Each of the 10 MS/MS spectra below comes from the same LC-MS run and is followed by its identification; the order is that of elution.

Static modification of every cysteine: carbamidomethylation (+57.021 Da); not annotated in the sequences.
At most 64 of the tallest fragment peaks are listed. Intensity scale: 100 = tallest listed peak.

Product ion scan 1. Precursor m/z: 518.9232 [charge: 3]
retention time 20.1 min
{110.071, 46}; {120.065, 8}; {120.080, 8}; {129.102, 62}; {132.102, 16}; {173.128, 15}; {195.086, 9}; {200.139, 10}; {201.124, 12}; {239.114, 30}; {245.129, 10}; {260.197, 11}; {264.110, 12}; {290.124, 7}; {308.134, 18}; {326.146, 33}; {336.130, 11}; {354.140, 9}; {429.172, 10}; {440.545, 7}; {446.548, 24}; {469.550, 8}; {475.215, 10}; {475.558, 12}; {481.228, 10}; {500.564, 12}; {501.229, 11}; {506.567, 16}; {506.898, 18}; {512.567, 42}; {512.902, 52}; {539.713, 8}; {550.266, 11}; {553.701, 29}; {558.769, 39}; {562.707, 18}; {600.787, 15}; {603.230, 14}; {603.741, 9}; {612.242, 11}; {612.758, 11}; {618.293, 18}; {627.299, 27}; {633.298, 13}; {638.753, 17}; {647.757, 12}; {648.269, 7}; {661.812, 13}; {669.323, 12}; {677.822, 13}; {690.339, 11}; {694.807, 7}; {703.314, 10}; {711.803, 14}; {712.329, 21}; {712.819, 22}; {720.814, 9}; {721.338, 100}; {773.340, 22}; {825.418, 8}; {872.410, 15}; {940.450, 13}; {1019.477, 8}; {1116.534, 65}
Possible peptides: {"ISTHPFVSKEHDGT": "very high, 99%"}
Assigned peaks: [(110.07, "imm H"), (120.07, "y1"), (120.08, "imm F"), (173.13, "a2"), (201.12, "b2"), (239.11, "int(TH)"), (245.13, "int(PF)"), (308.13, "int(STH-H2O)"), (326.15, "int(STH)"), (429.17, "y4"), (481.23, "y13+++"), (558.77, "y10++"), (618.29, "y11-H2O++"), (627.30, "y11++"), (677.82, "y12++"), (712.33, "y13-H2O++"), (712.82, "y13-NH3++"), (721.34, "y13++"), (773.34, "y7"), (872.41, "y8"), (1019.48, "y9"), (1116.53, "y10")]

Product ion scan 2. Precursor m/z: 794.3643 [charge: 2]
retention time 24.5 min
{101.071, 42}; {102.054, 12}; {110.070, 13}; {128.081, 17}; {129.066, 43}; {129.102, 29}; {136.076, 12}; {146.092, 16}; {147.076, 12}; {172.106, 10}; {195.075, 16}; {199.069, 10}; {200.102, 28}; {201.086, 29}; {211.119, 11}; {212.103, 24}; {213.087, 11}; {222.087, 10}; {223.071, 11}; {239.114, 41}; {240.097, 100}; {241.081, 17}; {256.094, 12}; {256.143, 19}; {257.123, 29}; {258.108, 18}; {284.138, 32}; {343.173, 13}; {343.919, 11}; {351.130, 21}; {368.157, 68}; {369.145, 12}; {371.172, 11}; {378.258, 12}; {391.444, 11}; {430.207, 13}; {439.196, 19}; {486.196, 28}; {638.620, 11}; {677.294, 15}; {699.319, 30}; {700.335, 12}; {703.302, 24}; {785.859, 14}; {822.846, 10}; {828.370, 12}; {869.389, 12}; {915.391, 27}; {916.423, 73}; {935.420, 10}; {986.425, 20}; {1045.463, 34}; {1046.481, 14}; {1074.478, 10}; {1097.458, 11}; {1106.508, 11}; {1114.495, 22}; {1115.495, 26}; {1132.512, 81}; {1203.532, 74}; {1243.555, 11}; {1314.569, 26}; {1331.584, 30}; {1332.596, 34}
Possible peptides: {"QQQASEGRPWSDQA": "very high, 99%"}
Assigned peaks: [(101.07, "a1"), (102.05, "imm E"), (200.10, "y2-H2O"), (201.09, "y2-NH3"), (239.11, "b2-H2O"), (240.10, "b2-NH3"), (256.14, "int(PW-CO)"), (257.12, "b2"), (284.14, "int(PW)"), (343.17, "int(EGR)"), (368.16, "b3-NH3"), (371.17, "int(PWS)"), (430.21, "y7++"), (439.20, "b4-NH3"), (486.20, "int(PWSD)"), (677.29, "b12-NH3++"), (703.30, "y6"), (916.42, "y8"), (1045.46, "y9"), (1114.50, "y10-H2O"), (1115.50, "y10-H2O M+1"), (1203.53, "y11"), (1314.57, "y12-NH3"), (1331.58, "y12"), (1332.60, "y12 M+1")]

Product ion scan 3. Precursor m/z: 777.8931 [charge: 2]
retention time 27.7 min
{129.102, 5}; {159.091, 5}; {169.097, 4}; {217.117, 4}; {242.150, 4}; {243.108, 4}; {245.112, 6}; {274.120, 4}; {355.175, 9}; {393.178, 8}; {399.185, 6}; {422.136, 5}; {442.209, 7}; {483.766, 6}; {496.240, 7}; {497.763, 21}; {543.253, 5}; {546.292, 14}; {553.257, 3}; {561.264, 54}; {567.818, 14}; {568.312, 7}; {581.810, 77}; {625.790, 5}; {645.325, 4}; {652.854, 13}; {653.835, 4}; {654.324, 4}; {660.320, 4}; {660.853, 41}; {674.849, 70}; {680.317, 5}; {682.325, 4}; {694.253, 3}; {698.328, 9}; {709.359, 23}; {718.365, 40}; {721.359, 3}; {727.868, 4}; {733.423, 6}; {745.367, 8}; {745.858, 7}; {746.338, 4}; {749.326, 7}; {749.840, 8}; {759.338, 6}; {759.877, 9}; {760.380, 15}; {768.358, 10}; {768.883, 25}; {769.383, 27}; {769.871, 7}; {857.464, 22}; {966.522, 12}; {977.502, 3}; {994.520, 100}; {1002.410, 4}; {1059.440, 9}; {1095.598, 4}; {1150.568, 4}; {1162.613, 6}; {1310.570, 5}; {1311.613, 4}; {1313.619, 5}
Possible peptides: {"LQYRPAQHPAWST": "very high, 99%"}
Assigned peaks: [(159.09, "imm W"), (169.10, "int(PA)"), (242.15, "b2"), (274.12, "int(WS)"), (355.18, "int(PAW)"), (393.18, "y3"), (442.21, "int(PAWS)"), (497.76, "b8++"), (543.25, "y5-H2O"), (546.29, "b9++"), (561.26, "y5"), (581.81, "b10++"), (674.85, "b11++"), (680.32, "y6-H2O"), (698.33, "y6"), (709.36, "b12-H2O++"), (718.37, "b12++"), (721.36, "y12++"), (768.88, "prec-H2O++"), (769.38, "prec-NH3++"), (857.46, "b7"), (966.52, "a8"), (977.50, "b8-NH3"), (994.52, "b8"), (1150.57, "y10"), (1162.61, "b10")]

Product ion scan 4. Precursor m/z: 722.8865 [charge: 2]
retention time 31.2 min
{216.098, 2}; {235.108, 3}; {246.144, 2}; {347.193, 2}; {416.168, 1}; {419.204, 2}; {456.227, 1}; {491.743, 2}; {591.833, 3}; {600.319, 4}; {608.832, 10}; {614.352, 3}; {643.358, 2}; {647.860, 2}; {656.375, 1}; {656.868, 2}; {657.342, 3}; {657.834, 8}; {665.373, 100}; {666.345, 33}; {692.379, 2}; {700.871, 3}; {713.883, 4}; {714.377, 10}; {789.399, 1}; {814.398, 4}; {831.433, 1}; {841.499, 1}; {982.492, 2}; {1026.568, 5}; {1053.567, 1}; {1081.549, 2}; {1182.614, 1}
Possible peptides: {"DFRGQARPAVTNL": "very high, 99%"}
Assigned peaks: [(216.10, "int(TN)"), (235.11, "a2"), (246.14, "y2"), (347.19, "y3"), (419.20, "b3"), (456.23, "b8-NH3++"), (491.74, "b9-NH3++"), (591.83, "y11++"), (600.32, "b11++"), (614.35, "y6"), (656.38, "y12-H2O++"), (656.87, "y12-NH3++"), (657.34, "b12++"), (665.37, "y12++"), (713.88, "prec-H2O++"), (714.38, "prec-NH3++"), (814.40, "b7-NH3"), (831.43, "b7"), (841.50, "y8"), (982.49, "b9-NH3"), (1026.57, "y10"), (1081.55, "b10-NH3"), (1182.61, "b11-NH3")]

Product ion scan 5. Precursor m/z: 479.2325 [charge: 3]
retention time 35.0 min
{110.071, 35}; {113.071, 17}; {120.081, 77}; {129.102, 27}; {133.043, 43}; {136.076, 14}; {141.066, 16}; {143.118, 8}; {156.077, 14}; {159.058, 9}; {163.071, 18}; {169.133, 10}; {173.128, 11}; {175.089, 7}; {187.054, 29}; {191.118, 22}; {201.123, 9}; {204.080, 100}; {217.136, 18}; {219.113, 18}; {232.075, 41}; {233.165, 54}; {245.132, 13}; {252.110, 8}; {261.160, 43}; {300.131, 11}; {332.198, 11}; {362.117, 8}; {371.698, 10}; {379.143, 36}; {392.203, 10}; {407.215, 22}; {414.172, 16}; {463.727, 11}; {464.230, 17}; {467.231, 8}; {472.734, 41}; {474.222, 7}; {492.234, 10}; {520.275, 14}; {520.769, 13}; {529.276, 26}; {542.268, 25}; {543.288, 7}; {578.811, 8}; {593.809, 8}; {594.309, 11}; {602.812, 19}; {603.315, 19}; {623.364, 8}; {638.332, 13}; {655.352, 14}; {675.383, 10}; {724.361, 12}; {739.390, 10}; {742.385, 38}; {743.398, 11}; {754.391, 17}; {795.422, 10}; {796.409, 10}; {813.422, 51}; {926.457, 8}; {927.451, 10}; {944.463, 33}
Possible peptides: {"CAFLMASLKNHSG": "very high, 99%"}
Assigned peaks: [(110.07, "imm H"), (120.08, "imm F"), (133.04, "a1"), (163.07, "y2"), (173.13, "int(SL-CO)"), (191.12, "int(AF-CO)"), (201.12, "int(SL)"), (204.08, "a2"), (217.14, "int(LM-CO)"), (219.11, "int(AF)"), (232.08, "b2"), (233.17, "int(FL-CO)"), (245.13, "int(LM)"), (252.11, "int(NH)"), (261.16, "int(FL)"), (300.13, "y3"), (332.20, "int(AFL)"), (371.70, "y7++"), (379.14, "b3"), (392.20, "int(FLM)"), (407.22, "y8++"), (414.17, "y4"), (463.73, "y9-H2O++"), (472.73, "y9++"), (474.22, "b4-H2O"), (520.28, "y10-H2O++"), (520.77, "y10-NH3++"), (529.28, "y10++"), (542.27, "y5"), (593.81, "y11-H2O++"), (594.31, "y11-H2O++ M+1"), (602.81, "y11++"), (603.32, "y11++ M+1"), (638.33, "y12++"), (655.35, "y6"), (742.39, "y7"), (813.42, "y8"), (926.46, "y9-H2O"), (944.46, "y9")]

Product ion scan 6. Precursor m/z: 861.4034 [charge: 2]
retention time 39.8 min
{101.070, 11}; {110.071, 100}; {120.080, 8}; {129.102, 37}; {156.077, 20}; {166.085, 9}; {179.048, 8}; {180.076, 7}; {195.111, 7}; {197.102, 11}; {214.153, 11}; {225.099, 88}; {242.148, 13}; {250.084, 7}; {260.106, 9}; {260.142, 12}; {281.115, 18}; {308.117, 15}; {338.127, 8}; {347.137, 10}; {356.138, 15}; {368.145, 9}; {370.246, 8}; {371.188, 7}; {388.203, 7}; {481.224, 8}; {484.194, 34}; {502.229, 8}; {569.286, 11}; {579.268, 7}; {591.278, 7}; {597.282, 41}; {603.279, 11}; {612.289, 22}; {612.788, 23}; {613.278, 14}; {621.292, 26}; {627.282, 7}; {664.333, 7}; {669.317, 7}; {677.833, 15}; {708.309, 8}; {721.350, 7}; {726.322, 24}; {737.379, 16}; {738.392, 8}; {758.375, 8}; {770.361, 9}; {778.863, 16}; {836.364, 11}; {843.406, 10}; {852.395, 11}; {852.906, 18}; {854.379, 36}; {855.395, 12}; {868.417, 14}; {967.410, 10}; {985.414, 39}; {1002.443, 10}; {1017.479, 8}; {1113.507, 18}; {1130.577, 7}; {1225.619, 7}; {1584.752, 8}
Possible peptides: {"HSMQIEQMKQLSDF": "very high, 99%"}
Assigned peaks: [(101.07, "imm Q"), (110.07, "imm H"), (120.08, "imm F"), (166.09, "y1"), (197.10, "a2"), (214.15, "int(QI-CO)"), (225.10, "b2"), (242.15, "int(QI)"), (260.11, "int(MQ)"), (260.14, "int(MK)"), (281.12, "y2"), (338.13, "b3-H2O"), (347.14, "int(SMQ)"), (356.14, "b3"), (368.15, "y3"), (370.25, "int(KQL)"), (388.20, "int(QMK)"), (481.22, "y4"), (484.19, "b4"), (502.23, "int(MQIE)"), (569.29, "a5"), (579.27, "b5-H2O"), (591.28, "y5-H2O"), (597.28, "b5"), (612.29, "b10-H2O++"), (612.79, "b10-NH3++"), (621.29, "b10++"), (669.32, "b11-NH3++"), (677.83, "b11++"), (708.31, "b6-H2O"), (721.35, "b12++"), (726.32, "b6"), (737.38, "y6"), (770.36, "b13-NH3++"), (778.86, "b13++"), (836.36, "b7-H2O"), (852.40, "prec-H2O++"), (854.38, "b7"), (868.42, "y7"), (967.41, "b8-H2O"), (985.41, "b8"), (1113.51, "b9"), (1584.75, "y13")]

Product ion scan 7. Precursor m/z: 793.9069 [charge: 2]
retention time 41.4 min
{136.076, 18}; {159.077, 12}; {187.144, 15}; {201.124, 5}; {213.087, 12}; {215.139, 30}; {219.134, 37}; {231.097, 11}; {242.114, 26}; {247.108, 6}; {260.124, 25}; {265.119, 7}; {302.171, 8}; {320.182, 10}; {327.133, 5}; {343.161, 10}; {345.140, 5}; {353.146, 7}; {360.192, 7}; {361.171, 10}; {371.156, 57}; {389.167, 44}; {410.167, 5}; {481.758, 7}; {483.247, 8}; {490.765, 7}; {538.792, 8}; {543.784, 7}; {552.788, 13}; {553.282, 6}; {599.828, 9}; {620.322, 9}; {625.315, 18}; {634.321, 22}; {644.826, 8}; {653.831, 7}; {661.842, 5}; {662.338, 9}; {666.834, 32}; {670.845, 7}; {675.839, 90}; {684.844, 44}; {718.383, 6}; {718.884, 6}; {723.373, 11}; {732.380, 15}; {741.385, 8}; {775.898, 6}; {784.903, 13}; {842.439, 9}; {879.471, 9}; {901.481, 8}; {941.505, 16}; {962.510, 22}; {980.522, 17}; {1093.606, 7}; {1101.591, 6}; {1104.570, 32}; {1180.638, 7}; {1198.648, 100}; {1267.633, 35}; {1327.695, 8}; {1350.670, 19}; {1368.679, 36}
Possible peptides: {"TGTEPSLRVYYTLS": "very high, 99%"}
Assigned peaks: [(136.08, "imm Y"), (159.08, "b2"), (187.14, "int(TL-CO)"), (201.12, "y2-H2O"), (213.09, "int(TE-H2O)"), (215.14, "int(TL)"), (219.13, "y2"), (231.10, "int(TE)"), (242.11, "b3-H2O"), (247.11, "int(YT-H2O)"), (260.12, "b3"), (265.12, "int(YT)"), (302.17, "y3-H2O"), (320.18, "y3"), (327.13, "int(YY)"), (361.17, "a4"), (371.16, "b4-H2O"), (389.17, "b4"), (483.25, "y4"), (543.78, "b10-H2O++"), (552.79, "b10++"), (599.83, "y10++"), (625.32, "b11-H2O++"), (634.32, "b11++"), (675.84, "b12-H2O++"), (684.84, "b12++"), (732.38, "b13-H2O++"), (741.39, "b13++"), (784.90, "prec-H2O++"), (842.44, "b8"), (901.48, "y7"), (941.51, "b9"), (1101.59, "y9"), (1104.57, "b10"), (1180.64, "y10-H2O"), (1198.65, "y10"), (1267.63, "b11"), (1327.70, "y11"), (1350.67, "b12-H2O"), (1368.68, "b12")]

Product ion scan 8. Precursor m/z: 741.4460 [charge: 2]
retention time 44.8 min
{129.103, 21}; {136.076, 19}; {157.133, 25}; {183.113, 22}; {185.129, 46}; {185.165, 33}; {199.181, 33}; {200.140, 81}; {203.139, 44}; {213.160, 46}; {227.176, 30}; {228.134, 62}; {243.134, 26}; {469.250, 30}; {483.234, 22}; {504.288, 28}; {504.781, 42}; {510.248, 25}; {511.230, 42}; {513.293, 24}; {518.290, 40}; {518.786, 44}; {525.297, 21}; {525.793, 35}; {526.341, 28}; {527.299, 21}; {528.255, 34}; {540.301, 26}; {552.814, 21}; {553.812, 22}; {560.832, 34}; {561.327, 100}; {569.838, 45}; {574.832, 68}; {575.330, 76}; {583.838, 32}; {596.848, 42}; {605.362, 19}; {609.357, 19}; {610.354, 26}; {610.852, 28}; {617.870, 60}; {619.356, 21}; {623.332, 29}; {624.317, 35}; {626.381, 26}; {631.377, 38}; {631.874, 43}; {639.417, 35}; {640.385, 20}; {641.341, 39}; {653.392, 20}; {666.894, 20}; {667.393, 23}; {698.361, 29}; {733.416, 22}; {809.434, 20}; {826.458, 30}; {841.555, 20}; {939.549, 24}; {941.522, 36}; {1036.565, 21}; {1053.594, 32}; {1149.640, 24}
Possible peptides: {"QVYHIGKQVLLAL": "very high, 99%"}
Assigned peaks: [(136.08, "imm Y"), (185.13, "y2-H2O"), (185.17, "int(VL-CO)"), (199.18, "int(LL-CO)"), (200.14, "a2"), (203.14, "y2"), (213.16, "int(VL)"), (227.18, "int(LL)"), (228.13, "b2"), (469.25, "b8-NH3++"), (510.25, "b4-H2O"), (511.23, "b4-NH3"), (518.29, "b9-H2O++"), (518.79, "b9-NH3++"), (527.30, "b9++"), (528.26, "b4"), (574.83, "b10-H2O++"), (575.33, "b10-NH3++"), (583.84, "b10++"), (623.33, "b5-H2O"), (624.32, "b5-NH3"), (631.38, "b11-H2O++"), (631.87, "b11-NH3++"), (639.42, "y6-NH3"), (640.39, "b11++"), (641.34, "b5"), (666.89, "b12-H2O++"), (667.39, "b12-NH3++"), (698.36, "b6"), (809.43, "b7-NH3"), (826.46, "b7"), (841.56, "y8"), (1036.57, "b9-NH3"), (1053.59, "b9"), (1149.64, "b10-NH3")]

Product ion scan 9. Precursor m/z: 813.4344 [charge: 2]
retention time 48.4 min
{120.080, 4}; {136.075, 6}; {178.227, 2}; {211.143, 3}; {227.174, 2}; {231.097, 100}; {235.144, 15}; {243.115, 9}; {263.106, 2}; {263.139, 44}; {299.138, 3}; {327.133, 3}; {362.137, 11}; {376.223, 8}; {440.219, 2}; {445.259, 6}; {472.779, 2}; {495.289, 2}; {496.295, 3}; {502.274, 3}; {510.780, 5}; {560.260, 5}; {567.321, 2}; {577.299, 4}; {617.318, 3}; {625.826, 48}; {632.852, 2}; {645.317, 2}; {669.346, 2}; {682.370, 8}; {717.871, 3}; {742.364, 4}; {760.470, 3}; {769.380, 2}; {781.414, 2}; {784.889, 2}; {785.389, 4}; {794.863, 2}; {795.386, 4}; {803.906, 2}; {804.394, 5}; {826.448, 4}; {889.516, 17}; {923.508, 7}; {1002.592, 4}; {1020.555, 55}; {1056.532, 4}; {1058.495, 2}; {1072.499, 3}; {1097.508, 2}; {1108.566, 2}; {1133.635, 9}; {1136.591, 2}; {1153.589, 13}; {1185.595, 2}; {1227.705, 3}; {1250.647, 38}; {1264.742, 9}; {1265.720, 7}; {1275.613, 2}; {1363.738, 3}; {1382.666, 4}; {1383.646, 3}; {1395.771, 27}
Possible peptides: {"YVLPPPKLNIEMPD": "high, 90%"}
Assigned peaks: [(136.08, "imm Y"), (211.14, "int(LP)"), (231.10, "y2"), (235.14, "a2"), (263.14, "b2"), (362.14, "y3"), (376.22, "b3"), (577.30, "y10++"), (617.32, "y11-NH3++"), (625.83, "y11++"), (682.37, "y12++"), (1056.53, "y9"), (1153.59, "y10"), (1250.65, "y11"), (1264.74, "b11"), (1363.74, "y12"), (1395.77, "b12")]

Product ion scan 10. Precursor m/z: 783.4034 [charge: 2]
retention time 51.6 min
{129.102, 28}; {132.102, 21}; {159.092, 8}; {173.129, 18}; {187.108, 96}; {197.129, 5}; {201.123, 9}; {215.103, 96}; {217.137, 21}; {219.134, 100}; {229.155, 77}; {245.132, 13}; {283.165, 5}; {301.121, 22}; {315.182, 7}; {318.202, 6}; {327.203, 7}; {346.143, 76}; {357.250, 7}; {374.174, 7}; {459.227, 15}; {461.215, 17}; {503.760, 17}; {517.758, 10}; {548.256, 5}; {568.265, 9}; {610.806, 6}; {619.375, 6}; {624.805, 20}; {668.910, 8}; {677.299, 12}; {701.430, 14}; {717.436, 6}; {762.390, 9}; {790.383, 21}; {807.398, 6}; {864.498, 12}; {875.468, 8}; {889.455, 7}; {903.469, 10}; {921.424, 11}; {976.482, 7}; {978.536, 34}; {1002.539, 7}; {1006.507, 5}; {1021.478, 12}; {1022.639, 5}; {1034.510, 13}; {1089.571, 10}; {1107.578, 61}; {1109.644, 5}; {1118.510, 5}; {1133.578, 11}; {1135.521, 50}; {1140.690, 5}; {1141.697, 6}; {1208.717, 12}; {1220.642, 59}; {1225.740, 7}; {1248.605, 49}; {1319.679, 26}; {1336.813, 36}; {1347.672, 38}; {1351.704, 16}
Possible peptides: {"DVMLENYRNLVSL": "very high, 99%"}
Assigned peaks: [(132.10, "y1"), (187.11, "a2"), (201.12, "y2-H2O"), (215.10, "b2"), (217.14, "int(ML-CO)"), (219.13, "y2"), (245.13, "int(ML)"), (318.20, "y3"), (327.20, "int(NLV)"), (346.14, "b3"), (374.17, "int(MLE)"), (459.23, "b4"), (548.26, "int(NYRN)"), (568.27, "b9++"), (624.81, "b10++"), (701.43, "y6"), (864.50, "y7"), (978.54, "y8"), (1021.48, "b8"), (1089.57, "y9-H2O"), (1107.58, "y9"), (1135.52, "b9"), (1248.61, "b10"), (1319.68, "a11"), (1347.67, "b11"), (1351.70, "y11")]

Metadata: Recorded for this sample: run type: standard. The fragmentation method was HCD. The sample consists of synthetic peptides.